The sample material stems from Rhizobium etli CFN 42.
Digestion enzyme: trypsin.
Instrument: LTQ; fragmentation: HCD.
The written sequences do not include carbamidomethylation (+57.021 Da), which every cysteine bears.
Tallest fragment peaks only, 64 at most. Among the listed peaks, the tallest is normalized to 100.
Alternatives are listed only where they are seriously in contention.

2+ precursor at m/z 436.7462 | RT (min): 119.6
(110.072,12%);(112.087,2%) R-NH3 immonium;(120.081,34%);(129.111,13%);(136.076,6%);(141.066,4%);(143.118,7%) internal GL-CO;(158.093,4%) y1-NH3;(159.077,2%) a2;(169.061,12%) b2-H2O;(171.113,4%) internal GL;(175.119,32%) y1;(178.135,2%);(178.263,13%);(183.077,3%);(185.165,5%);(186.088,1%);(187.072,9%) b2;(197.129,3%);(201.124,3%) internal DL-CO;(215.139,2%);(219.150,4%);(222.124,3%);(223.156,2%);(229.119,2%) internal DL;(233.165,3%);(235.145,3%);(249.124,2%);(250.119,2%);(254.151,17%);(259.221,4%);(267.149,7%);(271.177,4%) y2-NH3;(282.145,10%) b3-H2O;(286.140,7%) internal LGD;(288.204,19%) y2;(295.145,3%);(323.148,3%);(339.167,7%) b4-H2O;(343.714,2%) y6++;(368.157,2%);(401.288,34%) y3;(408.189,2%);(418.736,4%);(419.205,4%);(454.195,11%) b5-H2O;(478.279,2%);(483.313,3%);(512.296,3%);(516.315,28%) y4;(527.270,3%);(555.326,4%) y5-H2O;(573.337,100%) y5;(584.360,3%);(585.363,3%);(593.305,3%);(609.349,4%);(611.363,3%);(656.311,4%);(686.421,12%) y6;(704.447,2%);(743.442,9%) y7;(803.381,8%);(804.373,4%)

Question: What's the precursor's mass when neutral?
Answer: 871.478 Da, from (m/z − 1.00728) × 2.

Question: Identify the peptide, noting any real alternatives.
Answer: EGLGDLLR, 0.99

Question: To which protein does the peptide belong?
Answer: Two-component nodulation response regulator protein (nodW, Q2K1E2), residues 16 to 23.

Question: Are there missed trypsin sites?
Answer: Zero missed sites.

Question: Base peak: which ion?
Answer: m/z 573.337: y5, the last 5 residues (GDLLR), charge 1+.